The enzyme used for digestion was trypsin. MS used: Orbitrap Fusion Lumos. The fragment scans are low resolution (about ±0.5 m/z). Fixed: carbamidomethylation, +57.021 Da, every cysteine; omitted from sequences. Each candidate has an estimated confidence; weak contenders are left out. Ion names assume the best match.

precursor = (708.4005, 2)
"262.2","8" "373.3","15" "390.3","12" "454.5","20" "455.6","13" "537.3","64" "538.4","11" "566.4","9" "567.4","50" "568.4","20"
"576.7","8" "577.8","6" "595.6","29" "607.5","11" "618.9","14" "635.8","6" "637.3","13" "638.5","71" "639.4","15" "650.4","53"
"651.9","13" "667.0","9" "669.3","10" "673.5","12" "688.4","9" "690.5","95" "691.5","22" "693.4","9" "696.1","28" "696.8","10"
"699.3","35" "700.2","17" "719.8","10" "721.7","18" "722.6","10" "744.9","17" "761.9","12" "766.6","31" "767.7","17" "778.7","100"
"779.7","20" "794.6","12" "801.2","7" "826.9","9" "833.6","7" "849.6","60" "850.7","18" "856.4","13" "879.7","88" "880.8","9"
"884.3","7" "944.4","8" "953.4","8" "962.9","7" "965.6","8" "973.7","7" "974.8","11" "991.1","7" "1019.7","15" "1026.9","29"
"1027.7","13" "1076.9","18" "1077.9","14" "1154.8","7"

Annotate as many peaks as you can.
- y2+ +DK, 262.2
- y3+ +Q, 390.3
- y4+ +F, 537.3
- y5+ +L, 650.4
- y6+ +A, 721.7
- y7+ +G, 778.7
- y8+ +A, 849.6
- y9+ +I, 962.9
- y10+ +G, 1019.7
- y11+ +G, 1076.9
- y12++ +L, 595.6
- b5+, 454.5
- b6+ +I, 567.4
- b7+ +A, 638.5
- b9+ +GA, 766.6
- b10+ +L, 879.7
- b11+ +F, 1026.9
- b12+ +Q, 1154.8
- y3-NH3+, 373.3
- precursor-H2O++, 699.3
- y4+ iso1, 538.4
- b6+ iso1, 568.4
- b7+ iso1, 639.4
- y6+ iso1, 722.6
- b9+ iso1, 767.7
- y7+ iso1, 779.7
- y8+ iso1, 850.7
- b10+ iso1, 880.8
- b11+ iso1, 1027.7
- y11+ iso1, 1077.9

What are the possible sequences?
1) [Acetyl]-ALLGGIAGALFQDK (prob. 0.99)